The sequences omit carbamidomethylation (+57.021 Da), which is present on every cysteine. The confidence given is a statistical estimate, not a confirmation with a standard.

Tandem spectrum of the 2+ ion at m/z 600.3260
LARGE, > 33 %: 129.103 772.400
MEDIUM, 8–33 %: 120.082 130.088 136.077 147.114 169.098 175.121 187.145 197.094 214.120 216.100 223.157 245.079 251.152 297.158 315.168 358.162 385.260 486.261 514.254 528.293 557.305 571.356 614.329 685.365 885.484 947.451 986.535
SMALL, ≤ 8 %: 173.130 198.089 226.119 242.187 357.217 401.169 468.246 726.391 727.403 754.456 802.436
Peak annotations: 175.121 = y(1) +R, 557.305 = y(5), 614.329 = y(6) +G, 685.365 = y(7) +A, 772.400 = y(8) +S, 885.484 = y(9) +I, 986.535 = y(10) +T, 214.120 = b(2) +VN, 315.168 = b(3) +T, 197.094 = b(2)-NH3, 297.158 = b(3)-H2O, 198.089 = internal NT-H2O, 216.100 = internal NT, 226.119 = internal AGP
Possible sequences:
1. VNTISAGPLGS[+27.9949]R | 85%
Elemental formula: C50H86N16O18
Calculated monoisotopic mass: 1198.6306 Da
Mass error: +5.7 ppm
Intensity explained: 53%
Observed mass: 1198.637 Da
Stretches of unproven order: V1-N2, P8-S11

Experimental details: Derived from Arabidopsis thaliana. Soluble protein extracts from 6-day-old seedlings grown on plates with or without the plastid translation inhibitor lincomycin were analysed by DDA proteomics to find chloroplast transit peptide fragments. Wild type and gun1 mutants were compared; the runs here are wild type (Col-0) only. Sample details: strain: Col-0; genotype: wild type; material: seedlings (cotyledons); treatment: lincomycin; time: 6 days after sowing; extract: soluble protein fraction. Peptides were produced with trypsin as the protease. The instrument in this experiment was Q Exactive.